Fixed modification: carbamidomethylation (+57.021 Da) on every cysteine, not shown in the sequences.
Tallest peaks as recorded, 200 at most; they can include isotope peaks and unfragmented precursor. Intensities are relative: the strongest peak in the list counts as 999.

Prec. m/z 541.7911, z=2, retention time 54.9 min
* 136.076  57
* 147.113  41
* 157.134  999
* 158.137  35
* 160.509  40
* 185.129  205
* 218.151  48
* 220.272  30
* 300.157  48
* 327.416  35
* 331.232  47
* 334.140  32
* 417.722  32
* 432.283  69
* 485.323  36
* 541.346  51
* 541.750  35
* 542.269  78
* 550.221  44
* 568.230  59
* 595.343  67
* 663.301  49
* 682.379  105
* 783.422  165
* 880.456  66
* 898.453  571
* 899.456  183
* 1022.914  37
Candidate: AIDTSYTLAK 0.99
Modified residues: none; Calculated monoisotopic mass: 1081.5655 Da; Mass error: +1.9 ppm; Explained intensity: 83%; Backbone bonds with an ion: 8 of 9; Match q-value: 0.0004; Taxon: Hypsibius exemplaris; Order not shown by the fragments: A1-I2
Fragment matches:
136.076  immonium Y
147.113  y1
157.134  a2
158.137  a2 iso1
185.129  b2
218.151  y2
300.157  b3
331.232  y3
432.283  y4
595.343  y5
682.379  y6
783.422  y7
880.456  y8-H2O
898.453  y8
899.456  y8 iso1

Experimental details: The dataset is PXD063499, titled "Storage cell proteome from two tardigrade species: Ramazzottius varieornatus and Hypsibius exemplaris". The study's record names Ramazzottius varieornatus and Hypsibius exemplaris. Conditions of this sample: material: storage cells; treatment: starved 48 h. Protease for the digest: trypsin. Precursors were fragmented using HCD; instrument: Orbitrap Exploris 480.